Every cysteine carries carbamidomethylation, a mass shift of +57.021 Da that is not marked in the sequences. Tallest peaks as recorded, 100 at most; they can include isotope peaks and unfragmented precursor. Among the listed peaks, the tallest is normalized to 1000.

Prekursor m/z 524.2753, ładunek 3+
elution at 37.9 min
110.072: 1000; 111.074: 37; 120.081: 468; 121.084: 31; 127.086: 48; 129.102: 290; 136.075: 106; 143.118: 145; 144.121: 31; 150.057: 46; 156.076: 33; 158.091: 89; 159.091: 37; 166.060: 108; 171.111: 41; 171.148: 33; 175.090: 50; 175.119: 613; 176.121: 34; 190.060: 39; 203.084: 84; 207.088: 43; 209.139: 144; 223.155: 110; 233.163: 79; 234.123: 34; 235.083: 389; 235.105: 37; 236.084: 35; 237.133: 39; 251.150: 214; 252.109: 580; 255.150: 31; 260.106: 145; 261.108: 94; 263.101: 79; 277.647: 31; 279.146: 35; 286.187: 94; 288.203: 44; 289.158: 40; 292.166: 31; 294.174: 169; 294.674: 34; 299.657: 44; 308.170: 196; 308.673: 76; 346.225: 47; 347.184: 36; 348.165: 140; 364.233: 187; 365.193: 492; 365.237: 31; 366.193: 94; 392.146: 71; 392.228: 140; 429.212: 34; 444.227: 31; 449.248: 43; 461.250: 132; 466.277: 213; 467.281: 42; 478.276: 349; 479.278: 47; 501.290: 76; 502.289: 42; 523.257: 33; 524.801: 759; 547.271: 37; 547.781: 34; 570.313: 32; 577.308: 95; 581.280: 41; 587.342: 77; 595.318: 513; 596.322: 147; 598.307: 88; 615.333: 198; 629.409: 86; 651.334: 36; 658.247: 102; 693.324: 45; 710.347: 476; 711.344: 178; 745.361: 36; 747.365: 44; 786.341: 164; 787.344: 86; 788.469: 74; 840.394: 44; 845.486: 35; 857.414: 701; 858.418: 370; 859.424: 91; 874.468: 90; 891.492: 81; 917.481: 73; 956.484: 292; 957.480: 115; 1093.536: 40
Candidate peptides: {"NHLLHVFDEYKR": 0.99}
PTMs: none; Chemical formula: C72H107N21O19; Error: -0.7 ppm; Bonds covered: 9 of 11; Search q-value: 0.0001; From protein: Annexin A4 (ANXA4, P09525); Neutral mass: 1569.804 Da; Order not fixed by the main ion series: N1-H2, Y10-K11
Assigned peaks: 110.072 imm. H; 111.074 imm. H 13C; 120.081 imm. F; 121.084 imm. F 13C; 136.075 imm. Y; 158.091 y1-NH3; 175.119 y1; 176.121 y1 13C; 209.139 internal-HV-CO; 223.155 internal-HL-CO; 235.083 b2-NH3; 235.105 internal-FD-CO; 236.084 b2-NH3 13C; 237.133 internal-HV; 251.150 internal-HL; 252.109 b2; 263.101 internal-FD; 286.187 y2-NH3; 289.158 y4-H2O 2+; 292.166 internal-YK; 299.657 b5-NH3 2+; 308.170 b5 2+; 308.673 b5 2+ 13C; 347.184 b3-H2O; 348.165 b3-NH3; 364.233 internal-HLL; 365.193 b3; 365.237 internal-HLL 13C; 366.193 b3 13C; 392.146 internal-FDE; 429.212 y6 2+; 449.248 y3-NH3; 461.250 b4-NH3; 466.277 y3; 467.281 y3 13C; 478.276 b4; 479.278 b4 13C; 501.290 internal-HLLH; 502.289 internal-HLLH 13C; 547.271 y8 2+; 577.308 y4-H2O; 587.342 a5; 595.318 y4; 596.322 y4 13C; 598.307 b5-NH3; 615.333 b5; 693.324 y5-NH3; 710.347 y5; 711.344 y5 13C; 840.394 y6-NH3; 857.414 y6; 858.418 y6 13C; 859.424 y6 13C2; 956.484 y7; 957.480 y7 13C; 1093.536 y8

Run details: Organism of origin: Homo sapiens. Recorded for this sample: material: skin, hip; extract: cellular fraction (NaCl/CHAPS). Proteolysis was carried out with trypsin. Measured on LTQ Orbitrap Velos.